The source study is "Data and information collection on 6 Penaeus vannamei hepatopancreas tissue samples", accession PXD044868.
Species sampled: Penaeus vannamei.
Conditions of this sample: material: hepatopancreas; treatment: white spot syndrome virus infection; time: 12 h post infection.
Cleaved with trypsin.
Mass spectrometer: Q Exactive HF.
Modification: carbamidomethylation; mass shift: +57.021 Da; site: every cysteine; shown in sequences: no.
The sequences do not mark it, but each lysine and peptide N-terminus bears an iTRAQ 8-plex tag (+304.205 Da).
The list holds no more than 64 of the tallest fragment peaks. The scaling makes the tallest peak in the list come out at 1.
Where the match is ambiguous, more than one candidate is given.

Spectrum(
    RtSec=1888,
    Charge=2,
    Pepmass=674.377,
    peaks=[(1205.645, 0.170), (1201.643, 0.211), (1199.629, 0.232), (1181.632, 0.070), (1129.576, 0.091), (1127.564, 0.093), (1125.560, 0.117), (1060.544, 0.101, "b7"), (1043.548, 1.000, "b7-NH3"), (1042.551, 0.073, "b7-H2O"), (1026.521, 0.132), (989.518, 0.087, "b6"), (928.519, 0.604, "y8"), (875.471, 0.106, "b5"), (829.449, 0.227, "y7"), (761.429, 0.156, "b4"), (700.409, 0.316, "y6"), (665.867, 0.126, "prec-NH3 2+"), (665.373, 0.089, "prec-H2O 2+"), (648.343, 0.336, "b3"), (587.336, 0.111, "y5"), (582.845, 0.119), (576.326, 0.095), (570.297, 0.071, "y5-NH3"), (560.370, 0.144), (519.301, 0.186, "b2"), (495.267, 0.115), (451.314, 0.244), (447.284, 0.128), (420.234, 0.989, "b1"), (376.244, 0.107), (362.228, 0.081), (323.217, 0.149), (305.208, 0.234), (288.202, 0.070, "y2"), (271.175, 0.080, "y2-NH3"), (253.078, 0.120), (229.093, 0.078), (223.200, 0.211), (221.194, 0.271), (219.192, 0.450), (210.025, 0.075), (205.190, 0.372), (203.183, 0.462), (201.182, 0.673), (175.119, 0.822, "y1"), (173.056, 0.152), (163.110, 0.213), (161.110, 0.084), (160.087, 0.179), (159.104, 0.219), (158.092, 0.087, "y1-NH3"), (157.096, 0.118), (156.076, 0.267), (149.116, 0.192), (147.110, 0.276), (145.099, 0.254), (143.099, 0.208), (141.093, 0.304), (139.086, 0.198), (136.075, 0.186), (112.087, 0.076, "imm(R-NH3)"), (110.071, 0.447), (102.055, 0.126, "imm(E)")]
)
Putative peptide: DVEINNAIR (prob. 99%)
Chemical formula: C50[13C]7H98N17[15N]O19; Calculated mass: 1346.7461 Da; Intensity explained: 41%; Bond coverage: 8 of 8; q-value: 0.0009; Protein match: Putative cadherin-23 (C7M84_001322, A0A423TU43); Residues: 263-271; Protein's organism: Penaeus vannamei; Measured neutral mass: 1346.739 Da; Residues whose order the peaks leave open: none